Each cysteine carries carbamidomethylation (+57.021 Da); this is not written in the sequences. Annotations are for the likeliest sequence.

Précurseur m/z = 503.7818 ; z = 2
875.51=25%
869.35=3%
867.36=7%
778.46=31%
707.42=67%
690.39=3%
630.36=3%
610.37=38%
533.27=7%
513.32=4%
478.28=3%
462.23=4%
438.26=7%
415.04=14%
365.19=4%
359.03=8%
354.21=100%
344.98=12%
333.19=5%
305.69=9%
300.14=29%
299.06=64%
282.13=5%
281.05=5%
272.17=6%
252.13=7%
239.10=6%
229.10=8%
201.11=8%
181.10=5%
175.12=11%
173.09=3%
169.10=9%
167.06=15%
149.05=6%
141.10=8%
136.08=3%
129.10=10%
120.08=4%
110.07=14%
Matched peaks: {"y6++": 354.21, "y6+": 707.42, "y5+": 610.37, "y7+": 778.46, "b3+": 300.14, "y8+": 875.51, "y1+": 175.12, "y5++": 305.69, "internal PA": 169.10, "b2+": 229.10, "internal PA-CO": 141.10, "a2+": 201.11, "y8++": 438.26, "y2+": 272.17, "b3-H2O+": 282.13, "y4+": 513.32, "y6-NH3+": 690.39}
What it could be:
1. MPAPPLQPR	99%
PTMs: none
Mass error: +6.0 ppm
Intensity explained: 64%
Bond coverage: 7 of 8
Protein match: Muscarinic acetylcholine receptor M4 (CHRM4, P08173)
Protein positions: 323-331
Species: Homo sapiens

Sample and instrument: Organism(s): Homo sapiens. Fragmentation method: HCD.